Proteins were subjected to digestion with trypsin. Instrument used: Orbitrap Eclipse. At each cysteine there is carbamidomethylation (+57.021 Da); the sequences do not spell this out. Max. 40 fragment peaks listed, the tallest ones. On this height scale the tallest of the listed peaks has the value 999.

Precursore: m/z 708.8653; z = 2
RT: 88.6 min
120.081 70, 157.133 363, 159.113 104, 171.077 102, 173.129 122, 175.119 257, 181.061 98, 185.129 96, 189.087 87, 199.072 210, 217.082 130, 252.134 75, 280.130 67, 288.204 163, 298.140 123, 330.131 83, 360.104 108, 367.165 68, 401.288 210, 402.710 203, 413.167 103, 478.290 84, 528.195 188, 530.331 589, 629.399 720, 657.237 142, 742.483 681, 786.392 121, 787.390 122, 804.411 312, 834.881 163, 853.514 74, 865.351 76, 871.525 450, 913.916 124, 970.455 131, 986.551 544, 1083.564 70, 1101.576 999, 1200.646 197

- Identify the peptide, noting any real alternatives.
  ESVDDELVEIIR, probability 0.99

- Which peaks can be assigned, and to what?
  1101.58 -> y9 | 629.40 -> y5 | 742.48 -> y6 | 530.33 -> y4 | 986.55 -> y8 | 871.53 -> y7 | 175.12 -> y1 | 199.07 -> b2-H2O | 401.29 -> y3 | 1200.65 -> y10 | 528.20 -> b5-H2O | 288.20 -> y2 | 657.24 -> b6-H2O | 217.08 -> b2 | 298.14 -> b3-H2O | 360.10 -> internal DDE | 413.17 -> b4-H2O | 189.09 -> a2 | 330.13 -> internal VDD | 853.51 -> y7-H2O | 1083.56 -> y9-H2O

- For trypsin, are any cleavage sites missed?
  None.